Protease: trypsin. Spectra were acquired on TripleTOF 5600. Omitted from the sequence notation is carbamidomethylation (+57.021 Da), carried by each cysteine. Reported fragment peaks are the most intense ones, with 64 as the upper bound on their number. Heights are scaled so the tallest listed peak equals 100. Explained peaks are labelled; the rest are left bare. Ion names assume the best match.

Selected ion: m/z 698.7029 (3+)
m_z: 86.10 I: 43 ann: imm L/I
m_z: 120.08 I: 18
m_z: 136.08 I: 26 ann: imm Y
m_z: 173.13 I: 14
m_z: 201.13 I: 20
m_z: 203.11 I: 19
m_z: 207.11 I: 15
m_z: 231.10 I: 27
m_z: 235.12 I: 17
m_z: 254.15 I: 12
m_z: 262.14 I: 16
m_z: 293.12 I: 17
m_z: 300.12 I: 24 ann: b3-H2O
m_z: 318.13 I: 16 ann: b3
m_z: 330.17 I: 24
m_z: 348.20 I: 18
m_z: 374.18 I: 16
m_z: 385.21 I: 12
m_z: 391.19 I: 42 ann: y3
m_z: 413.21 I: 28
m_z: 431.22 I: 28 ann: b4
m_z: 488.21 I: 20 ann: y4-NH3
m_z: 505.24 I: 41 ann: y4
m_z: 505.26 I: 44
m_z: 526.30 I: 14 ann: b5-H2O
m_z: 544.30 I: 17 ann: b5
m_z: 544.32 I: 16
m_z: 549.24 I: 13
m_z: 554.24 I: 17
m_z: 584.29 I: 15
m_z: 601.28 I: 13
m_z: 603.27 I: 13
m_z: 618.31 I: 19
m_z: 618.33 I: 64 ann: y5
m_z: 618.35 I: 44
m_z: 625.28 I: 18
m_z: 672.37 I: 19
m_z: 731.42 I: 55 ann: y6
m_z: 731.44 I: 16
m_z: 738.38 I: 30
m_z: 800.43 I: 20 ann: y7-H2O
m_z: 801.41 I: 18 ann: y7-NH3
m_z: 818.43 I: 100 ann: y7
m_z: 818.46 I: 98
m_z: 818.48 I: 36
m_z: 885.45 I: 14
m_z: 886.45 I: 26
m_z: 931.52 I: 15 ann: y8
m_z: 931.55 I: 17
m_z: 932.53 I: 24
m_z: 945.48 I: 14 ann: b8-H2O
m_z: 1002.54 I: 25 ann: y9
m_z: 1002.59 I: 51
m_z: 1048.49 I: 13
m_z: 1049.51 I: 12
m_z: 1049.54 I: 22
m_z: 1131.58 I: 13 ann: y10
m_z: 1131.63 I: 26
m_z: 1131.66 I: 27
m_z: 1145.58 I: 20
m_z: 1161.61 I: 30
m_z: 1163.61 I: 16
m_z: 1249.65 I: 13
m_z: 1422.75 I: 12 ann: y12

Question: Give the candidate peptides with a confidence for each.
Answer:
- TESLIQQYEAISLLNSER [0.99]

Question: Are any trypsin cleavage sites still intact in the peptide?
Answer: It has none.